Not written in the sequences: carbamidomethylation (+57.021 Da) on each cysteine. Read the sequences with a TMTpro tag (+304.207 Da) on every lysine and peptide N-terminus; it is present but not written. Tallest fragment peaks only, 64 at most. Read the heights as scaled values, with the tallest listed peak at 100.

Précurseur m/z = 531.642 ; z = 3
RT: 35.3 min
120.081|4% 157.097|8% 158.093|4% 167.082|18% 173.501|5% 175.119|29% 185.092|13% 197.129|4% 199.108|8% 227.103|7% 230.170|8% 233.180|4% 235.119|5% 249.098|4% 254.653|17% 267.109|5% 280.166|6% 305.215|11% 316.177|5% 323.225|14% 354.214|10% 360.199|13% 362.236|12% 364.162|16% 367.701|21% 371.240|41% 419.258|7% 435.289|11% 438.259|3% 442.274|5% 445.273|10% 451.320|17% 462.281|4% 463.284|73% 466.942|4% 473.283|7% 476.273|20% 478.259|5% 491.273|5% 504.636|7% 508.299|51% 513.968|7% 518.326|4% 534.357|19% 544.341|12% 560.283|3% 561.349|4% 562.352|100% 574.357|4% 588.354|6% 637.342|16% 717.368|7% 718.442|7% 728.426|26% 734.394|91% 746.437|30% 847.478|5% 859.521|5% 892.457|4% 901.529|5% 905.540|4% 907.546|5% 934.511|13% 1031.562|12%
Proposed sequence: GTVPSLPEHPVR
Probability correct: 99%
Calculated mass: 1591.9007 Da
Intensity explained: 80%
Bond coverage: 10 of 11
Neutral mass: 1591.904 Da
Order taken from the database: P10-V11
Fragment annotation: 157.097: PS-CO internal; 158.093: y1-NH3; 167.082: PS-H2O internal; 175.119: y1; 185.092: PS internal; 197.129: VP internal; 199.108: PE-CO internal; 227.103: PE internal; 235.119: HP internal; 249.098: EH-H2O internal; 254.653: y4++; 267.109: EH internal; 305.215: tag ion; 354.214: y3-NH3; 362.236: b1; 364.162: PEH internal; 367.701: y6++; 371.240: y3; 435.289: a2; 445.273: b2-H2O; 463.284: b2; 491.273: y4-NH3; 508.299: y4; 534.357: a3; 544.341: b3-H2O; 560.283: PEHPV internal; 562.352: b3; 637.342: y5; 717.368: y6-NH3; 718.442: a5; 728.426: b5-H2O; 734.394: y6; 746.437: b5; 847.478: y7; 859.521: b6; 934.511: y8; 1031.562: y9

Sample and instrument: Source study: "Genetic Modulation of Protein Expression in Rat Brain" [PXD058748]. Sample species: Rattus norvegicus. Recorded for this sample: material: whole brain. Peptides were generated by digestion with trypsin. The instrument was Orbitrap Fusion, and the fragmentation method was HCD.